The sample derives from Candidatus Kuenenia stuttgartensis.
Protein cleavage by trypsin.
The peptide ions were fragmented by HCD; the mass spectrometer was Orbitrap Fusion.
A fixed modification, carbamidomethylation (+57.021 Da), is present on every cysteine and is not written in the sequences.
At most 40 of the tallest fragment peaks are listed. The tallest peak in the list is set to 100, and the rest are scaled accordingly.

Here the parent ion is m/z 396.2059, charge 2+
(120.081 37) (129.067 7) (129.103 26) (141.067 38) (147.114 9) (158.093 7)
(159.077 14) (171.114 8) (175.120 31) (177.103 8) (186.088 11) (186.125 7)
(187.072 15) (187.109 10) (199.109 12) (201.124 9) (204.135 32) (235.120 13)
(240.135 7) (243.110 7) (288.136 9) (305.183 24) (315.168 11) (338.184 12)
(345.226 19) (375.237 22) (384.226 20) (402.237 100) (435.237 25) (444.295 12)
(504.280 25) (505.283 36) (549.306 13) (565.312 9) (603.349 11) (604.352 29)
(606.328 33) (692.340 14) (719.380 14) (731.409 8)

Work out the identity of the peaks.
147.114,y1
204.135,y2
305.183,y3
402.237,y4
549.306,y5
606.328,y6
186.088,b3
243.110,b4
129.103,y1-H2O
186.125,y2-H2O
187.109,y2-NH3
384.226,y4-H2O
158.093,a3
129.067,int GA
141.067,int TG-H2O
159.077,int TG
171.114,int PT-CO
199.109,int PT
120.081,Imm-F

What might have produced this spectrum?
GGAGFPTGK, 0.99

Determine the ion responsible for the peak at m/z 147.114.
The signal at m/z 147.114 is annotated y1: the last residue (K), charge 1+.

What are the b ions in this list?
b3 and b4.

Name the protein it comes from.
Strongly similar to proton-translocating NADH dehydrogenase I, 51 kDa subunit (NuoF) (nuoF_2, A0A2C9CDQ2, Kuenenia stuttgartiensis), residues 186 to 194; number of other genes with the same peptide: 1.

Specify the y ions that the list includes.
y1, y2, y3, y4, y5 and y6.